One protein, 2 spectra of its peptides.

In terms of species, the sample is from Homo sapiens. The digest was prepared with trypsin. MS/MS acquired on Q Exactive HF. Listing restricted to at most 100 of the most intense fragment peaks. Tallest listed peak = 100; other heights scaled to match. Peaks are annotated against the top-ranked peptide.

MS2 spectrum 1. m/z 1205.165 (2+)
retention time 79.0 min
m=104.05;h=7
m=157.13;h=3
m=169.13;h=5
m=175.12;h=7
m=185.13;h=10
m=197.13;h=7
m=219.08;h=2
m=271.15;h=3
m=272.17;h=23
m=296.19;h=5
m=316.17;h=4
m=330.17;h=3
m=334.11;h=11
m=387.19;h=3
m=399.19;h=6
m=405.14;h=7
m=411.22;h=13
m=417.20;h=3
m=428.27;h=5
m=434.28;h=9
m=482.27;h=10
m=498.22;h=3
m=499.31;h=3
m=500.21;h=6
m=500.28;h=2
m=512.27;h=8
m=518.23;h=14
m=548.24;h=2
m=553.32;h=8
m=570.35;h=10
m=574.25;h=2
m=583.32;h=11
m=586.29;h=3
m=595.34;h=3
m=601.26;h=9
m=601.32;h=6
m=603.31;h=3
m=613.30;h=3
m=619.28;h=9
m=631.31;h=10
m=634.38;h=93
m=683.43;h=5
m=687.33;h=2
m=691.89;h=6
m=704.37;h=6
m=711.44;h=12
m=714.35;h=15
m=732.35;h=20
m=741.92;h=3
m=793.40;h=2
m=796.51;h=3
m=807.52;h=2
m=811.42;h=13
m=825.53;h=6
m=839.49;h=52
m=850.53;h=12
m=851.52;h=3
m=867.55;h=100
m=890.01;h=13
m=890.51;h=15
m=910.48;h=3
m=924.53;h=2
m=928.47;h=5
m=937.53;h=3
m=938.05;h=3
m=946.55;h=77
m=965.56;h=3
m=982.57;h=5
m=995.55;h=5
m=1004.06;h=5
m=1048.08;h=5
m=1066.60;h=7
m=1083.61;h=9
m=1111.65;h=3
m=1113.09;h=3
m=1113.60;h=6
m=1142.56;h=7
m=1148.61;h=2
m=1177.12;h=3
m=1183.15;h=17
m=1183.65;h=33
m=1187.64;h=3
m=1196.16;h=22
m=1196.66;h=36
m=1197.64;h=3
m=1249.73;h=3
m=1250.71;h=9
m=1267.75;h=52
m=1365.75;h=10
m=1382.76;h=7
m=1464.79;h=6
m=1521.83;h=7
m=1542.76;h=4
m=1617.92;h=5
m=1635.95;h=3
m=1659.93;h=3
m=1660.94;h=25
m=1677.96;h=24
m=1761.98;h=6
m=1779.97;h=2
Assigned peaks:
* 175.12 = y1 +R
* 272.17 = y2 +P
* 428.27 = y3 +R
* 499.31 = y4 +A
* 570.35 = y5 +A
* 683.43 = y6 +L
* 796.51 = y7 +L
* 867.55 = y8 +A
* 982.57 = y9 +D
* 1083.61 = y10 +T
* 1267.75 = y12 +AI
* 634.38 = y12²⁺
* 1382.76 = y13 +D
* 691.89 = y13²⁺
* 1677.96 = y16 +PVV
* 839.49 = y16²⁺
* 890.01 = y17²⁺ +T
* 946.55 = y18²⁺ +L
* 1004.06 = y19²⁺ +D
* 1113.09 = y21²⁺ +MS
* 1148.61 = y22²⁺ +A
* 185.13 = b2 +LA
* 316.17 = b3 +M
* 518.23 = b5 +SD
* 631.31 = b6 +L
* 732.35 = b7 +T
* 928.47 = b9 +PV
* 1142.56 = b11 +VD
* 1542.76 = b15
* 553.32 = y5-NH3
* 850.53 = y8-NH3
* 965.56 = y9-NH3
* 1066.60 = y10-NH3
* 1249.73 = y12-H2O
* 1250.71 = y12-NH3
* 1365.75 = y13-NH3
* 1464.79 = y14-NH3
* 1659.93 = y16-H2O
* 1660.94 = y16-NH3
* 1761.98 = y17-NH3
* 937.53 = y18-H2O²⁺
* 938.05 = y18-NH3²⁺
* 995.55 = y19-NH3²⁺
* 500.21 = b5-H2O
* 613.30 = b6-H2O
* 714.35 = b7-H2O
* 910.48 = b9-H2O
* 157.13 = a2
* 1196.16 = parent-H2O²⁺
* 1196.66 = parent-NH3²⁺
* 169.13 = int. PV-CO
* 197.13 = int. PV
* 219.08 = int. MS
* 296.19 = int. PVV
* 330.17 = int. DLT
* 334.11 = int. MSD
* 405.14 = int. AMSD
* 411.22 = int. PVVD
* 417.20 = int. SDLT
* 595.34 = int. PVVDAI
* 104.05 = Imm-M
* 890.51 = y17²⁺ iso1
* 1113.60 = y21²⁺ iso1
Leading candidate: LAMSDLTPVVDAITDALLAARPR (0.99)

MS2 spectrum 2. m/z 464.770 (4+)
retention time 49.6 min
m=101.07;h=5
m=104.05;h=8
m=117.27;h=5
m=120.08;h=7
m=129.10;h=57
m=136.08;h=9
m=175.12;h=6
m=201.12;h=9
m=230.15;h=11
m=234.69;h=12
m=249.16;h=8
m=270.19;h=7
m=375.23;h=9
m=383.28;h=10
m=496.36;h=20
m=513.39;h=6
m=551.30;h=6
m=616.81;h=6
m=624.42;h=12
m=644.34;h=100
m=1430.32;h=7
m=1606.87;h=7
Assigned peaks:
* 175.12 = y1 +R
* 375.23 = y3 +IS
* 644.34 = y6 +PGD
* 551.30 = y10²⁺
* 616.81 = y11²⁺ +M
* 270.19 = b2 +LR
* 383.28 = b3 +L
* 496.36 = b4 +L
* 624.42 = b5 +Q
* 201.12 = int. IS
* 230.15 = int. TK
* 101.07 = Imm-Q
* 104.05 = Imm-M
Leading candidate: LRLLQMDLTKPGDISR (0.90)

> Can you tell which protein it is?
11-beta-hydroxysteroid dehydrogenase type 2 (HSD11B2, P80365).

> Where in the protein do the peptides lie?
LRLLQMDLTKPGDISR (132-147), LAMSDLTPVVDAITDALLAARPR (313-335).

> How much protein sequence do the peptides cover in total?
10% of the protein: 39 of 405 residues.